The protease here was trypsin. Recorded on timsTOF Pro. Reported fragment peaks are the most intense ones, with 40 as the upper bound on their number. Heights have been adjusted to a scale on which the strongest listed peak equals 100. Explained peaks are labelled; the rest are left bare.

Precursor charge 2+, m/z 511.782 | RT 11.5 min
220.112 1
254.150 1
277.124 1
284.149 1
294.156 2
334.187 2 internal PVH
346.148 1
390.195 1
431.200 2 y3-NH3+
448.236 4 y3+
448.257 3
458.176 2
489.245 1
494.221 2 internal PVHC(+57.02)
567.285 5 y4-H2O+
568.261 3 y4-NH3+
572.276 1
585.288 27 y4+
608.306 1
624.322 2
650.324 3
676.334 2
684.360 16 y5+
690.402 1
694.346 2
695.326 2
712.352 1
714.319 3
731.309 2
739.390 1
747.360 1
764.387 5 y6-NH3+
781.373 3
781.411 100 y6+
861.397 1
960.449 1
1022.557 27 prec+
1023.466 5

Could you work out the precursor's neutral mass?
(m/z − 1.00728) × 2 = 1021.549 Da.

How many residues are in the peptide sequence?
Peptide length = 9 residues.

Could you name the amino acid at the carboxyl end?
Residue: arginine (R).

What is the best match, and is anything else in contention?
1) AGIPVHC(+57.02)LR (99%)

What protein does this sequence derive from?
Hydrogenase expression/formation protein HypE (Amuc_1402, B2UKV3), residues 218 to 226.

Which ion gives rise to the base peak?
Peak at m/z 781.411, assigned y6+: the last 6 residues (PVHCLR), charge 1+.

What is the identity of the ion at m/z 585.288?
m/z 585.288 corresponds to y4+, i.e. the last 4 residues (HCLR), charge 1+.